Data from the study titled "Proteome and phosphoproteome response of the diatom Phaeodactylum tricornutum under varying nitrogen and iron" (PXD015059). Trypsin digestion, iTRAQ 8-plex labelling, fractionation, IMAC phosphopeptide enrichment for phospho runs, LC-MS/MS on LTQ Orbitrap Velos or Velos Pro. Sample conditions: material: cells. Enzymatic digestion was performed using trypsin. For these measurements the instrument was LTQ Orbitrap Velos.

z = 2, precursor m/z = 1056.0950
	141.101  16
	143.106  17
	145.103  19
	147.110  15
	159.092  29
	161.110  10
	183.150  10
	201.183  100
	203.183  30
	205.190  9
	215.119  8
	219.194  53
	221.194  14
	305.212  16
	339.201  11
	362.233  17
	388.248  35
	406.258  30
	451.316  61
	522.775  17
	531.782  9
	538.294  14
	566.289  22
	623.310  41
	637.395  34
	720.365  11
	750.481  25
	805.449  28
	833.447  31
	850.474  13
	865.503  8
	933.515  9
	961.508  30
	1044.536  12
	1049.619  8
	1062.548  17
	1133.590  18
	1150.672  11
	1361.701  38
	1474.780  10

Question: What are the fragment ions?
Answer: 451.316 [y1 +K(+304.21)], 637.395 [y2 +W], 750.481 [y3 +L], 865.503 [y4 +D], 1049.619 [y6 +AL], 1150.672 [y7 +T], 406.258 [b1 +(+304.21)-T], 566.289 [b2 +C(+57.02)], 623.310 [b3 +G], 720.365 [b4 +P], 833.447 [b5 +L], 961.508 [b6 +Q], 1062.548 [b7 +T], 1133.590 [b8 +A], 1361.701 [b10 +LD], 1474.780 [b11 +L], 1044.536 [b7-H2O], 538.294 [a2], 805.449 [a5], 933.515 [a6], 339.201 [int PLQ], 159.092 [immonium W], 305.212 [tag ion]

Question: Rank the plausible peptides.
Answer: {"(+304.21)-TC(+57.02)GPLQTALDLWK(+304.21)": 0.99}

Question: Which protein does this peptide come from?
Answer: Ribulose bisphosphate carboxylase large chain (rbcL, Q9TK52), residues 456 to 468.